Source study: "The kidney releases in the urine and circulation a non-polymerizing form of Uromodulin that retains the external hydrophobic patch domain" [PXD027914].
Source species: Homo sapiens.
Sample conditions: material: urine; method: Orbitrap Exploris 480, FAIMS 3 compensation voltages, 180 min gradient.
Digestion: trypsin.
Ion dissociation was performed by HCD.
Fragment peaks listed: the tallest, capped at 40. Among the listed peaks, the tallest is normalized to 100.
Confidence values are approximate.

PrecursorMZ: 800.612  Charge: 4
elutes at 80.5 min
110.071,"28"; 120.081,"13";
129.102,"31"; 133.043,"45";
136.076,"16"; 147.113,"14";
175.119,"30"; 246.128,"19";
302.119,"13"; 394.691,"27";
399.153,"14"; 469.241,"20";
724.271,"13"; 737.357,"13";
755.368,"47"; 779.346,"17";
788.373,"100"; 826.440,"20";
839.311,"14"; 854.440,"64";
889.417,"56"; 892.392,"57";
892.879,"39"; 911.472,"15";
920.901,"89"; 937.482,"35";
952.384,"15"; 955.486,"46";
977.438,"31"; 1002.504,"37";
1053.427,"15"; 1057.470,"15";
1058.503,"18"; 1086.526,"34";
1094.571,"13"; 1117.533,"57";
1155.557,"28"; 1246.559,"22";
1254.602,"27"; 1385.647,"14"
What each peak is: 175.119 is y1 +R, 788.373 is y7, 394.691 is y7^2, 889.417 is y8 +T, 1002.504 is y9 +I, 1117.533 is y10 +D, 1254.602 is y11 +H, 779.346 is y14^2 +GDM, 892.392 is y16^2 +PE, 920.901 is y17^2 +G, 977.438 is y18^2 +I, 1057.470 is y19^2 +C(cam), 755.368 is b7, 854.440 is b8 +V, 955.486 is b9 +T, 1086.526 is b10 +M, 1246.559 is b11 +C(cam), 737.357 is b7-H2O, 937.482 is b9-H2O, 469.241 is b9-H2O^2, 826.440 is a8, 399.153 is internal PEGD, 110.071 is immonium H, 133.043 is immonium C(cam)
Plausible peptides:
#1 ESDRPVAVTMC(cam)IGPEGDMHDITPGEC(cam)AVR (confidence 99%)
Mods: carbamidomethylation on C11 and carbamidomethylation on C26
Elemental formula: C130H211N39O47S4
Calculated monoisotopic mass: 3198.4202 Da
Share of listed intensity explained: 76%
Bond coverage: 14 of 28
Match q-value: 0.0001
Protein: S-methylmethionine--homocysteine S-methyltransferase BHMT2 (BHMT2, Q9H2M3)
Taxon: Homo sapiens
Residues whose order the peaks leave open: E1-A7, P14-E15, G16-M18, P23-V28